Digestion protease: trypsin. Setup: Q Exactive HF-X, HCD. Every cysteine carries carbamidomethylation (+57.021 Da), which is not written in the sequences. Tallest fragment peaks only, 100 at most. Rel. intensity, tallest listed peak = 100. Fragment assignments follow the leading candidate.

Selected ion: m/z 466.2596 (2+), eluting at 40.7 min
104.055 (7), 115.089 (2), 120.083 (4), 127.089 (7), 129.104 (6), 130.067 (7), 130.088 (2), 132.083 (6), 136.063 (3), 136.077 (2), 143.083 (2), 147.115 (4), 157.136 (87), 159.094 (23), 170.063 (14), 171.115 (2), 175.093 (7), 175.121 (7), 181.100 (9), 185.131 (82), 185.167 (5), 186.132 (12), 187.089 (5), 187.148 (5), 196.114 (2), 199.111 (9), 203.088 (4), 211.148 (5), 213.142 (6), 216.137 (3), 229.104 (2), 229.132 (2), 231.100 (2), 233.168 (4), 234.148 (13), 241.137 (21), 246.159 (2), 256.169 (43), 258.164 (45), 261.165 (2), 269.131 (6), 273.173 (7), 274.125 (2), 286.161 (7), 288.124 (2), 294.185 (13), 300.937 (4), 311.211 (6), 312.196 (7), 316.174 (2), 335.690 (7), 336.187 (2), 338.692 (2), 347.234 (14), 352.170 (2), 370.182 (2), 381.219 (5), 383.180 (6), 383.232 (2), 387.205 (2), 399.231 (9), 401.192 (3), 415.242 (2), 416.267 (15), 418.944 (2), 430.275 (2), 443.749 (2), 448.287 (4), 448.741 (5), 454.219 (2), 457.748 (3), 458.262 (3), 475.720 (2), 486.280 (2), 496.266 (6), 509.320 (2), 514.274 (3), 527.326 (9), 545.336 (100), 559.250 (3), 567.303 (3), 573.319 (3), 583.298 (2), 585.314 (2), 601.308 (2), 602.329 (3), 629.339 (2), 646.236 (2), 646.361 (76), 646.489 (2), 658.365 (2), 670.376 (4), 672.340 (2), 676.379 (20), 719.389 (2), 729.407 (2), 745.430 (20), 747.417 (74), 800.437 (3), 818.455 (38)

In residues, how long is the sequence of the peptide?
It contains 8 residues.

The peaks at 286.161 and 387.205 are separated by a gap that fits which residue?
The distance between the peaks is 101.044, which fits the residue mass of threonine (T), 101.048.

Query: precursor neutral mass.
930.505 Da; that is (m/z − 1.00728) times 2.

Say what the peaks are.
159.094 imm W; 175.121 y1; 229.132 y2-NH3; 246.159 y2; 258.164 a2; 286.161 b2; 288.124 TEG internal; 387.205 b3; 416.267 y4; 457.748 parent-NH3^2+; 629.339 y6-NH3; 646.361 y6; 745.430 y7

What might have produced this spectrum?
WVTEGLAR
Confidence in the match: 0.99
Looks chimeric with: LAAMPTISK (2+), giving 147.115 y1; 185.131 b2; 234.148 y2; 256.169 b3; 347.234 y3; 545.336 y5; 585.314 b6; 676.379 y6; 747.417 y7; 818.455 y8